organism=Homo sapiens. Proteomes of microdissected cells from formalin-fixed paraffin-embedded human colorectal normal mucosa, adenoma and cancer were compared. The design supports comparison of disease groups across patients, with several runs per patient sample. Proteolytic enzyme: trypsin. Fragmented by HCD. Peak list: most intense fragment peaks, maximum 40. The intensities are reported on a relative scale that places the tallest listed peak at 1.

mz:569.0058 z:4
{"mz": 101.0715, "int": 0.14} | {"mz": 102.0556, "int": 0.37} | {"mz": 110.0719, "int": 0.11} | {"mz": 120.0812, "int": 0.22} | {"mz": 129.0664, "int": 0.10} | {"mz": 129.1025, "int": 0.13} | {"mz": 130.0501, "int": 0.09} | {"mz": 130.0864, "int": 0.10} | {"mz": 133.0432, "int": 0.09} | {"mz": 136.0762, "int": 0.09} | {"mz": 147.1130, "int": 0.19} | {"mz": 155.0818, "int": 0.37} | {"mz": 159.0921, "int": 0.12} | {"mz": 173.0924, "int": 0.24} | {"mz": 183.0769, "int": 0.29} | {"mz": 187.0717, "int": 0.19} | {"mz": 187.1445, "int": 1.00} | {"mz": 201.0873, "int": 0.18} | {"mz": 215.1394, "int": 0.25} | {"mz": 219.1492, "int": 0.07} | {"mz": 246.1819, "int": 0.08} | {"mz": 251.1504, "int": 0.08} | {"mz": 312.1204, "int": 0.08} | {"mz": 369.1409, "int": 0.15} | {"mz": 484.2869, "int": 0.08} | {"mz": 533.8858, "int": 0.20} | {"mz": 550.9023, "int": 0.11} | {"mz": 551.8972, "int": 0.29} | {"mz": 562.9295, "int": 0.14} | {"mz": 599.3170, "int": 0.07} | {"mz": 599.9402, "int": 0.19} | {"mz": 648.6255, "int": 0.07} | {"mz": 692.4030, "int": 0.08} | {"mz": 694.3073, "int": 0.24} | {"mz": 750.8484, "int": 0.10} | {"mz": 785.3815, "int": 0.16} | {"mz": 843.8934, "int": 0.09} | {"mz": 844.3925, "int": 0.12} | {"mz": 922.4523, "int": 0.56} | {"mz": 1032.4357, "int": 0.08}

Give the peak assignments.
{"147.1130": "y1 +K", "246.1819": "y2 +V", "484.2869": "y4 +HT", "599.3170": "y5 +D", "785.3815": "y7 +GE", "1032.4357": "y9 +SC(+57.02)", "694.3073": "y12 2+ +HFA", "750.8484": "y13 2+ +L", "843.8934": "y14 2+ +W", "562.9295": "y14 3+", "648.6255": "y17 3+ +GAE", "201.0873": "b2 +EA", "129.1025": "y1-H2O", "130.0864": "y1-NH3", "183.0769": "b2-H2O", "312.1204": "b3-H2O", "369.1409": "b4-H2O", "102.0556": "a1", "173.0924": "a2", "101.0715": "GA-CO internal", "129.0664": "GA internal", "187.0717": "EG internal", "251.1504": "LH internal", "110.0719": "immonium H", "120.0812": "immonium F", "133.0432": "immonium C(cam)", "159.0921": "immonium W", "844.3925": "y14 2+ M+1"}

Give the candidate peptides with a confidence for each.
EAEGAEWLHFASC(+57.02)GEDHTVK - 0.99

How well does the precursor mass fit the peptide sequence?
The m/z calculates to 569.0037, so the error is +3.8 ppm.

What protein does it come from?
Elongator complex protein 2 (ELP2, Q6IA86), residues 798 to 817.

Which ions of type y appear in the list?
y1, y2, y4, y5, y7, y9, y12, y13, y14 and y17.

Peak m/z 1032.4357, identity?
You are looking at y9 at m/z 1032.4357, which corresponds to the last 9 residues (SCGEDHTVK), charge 1+.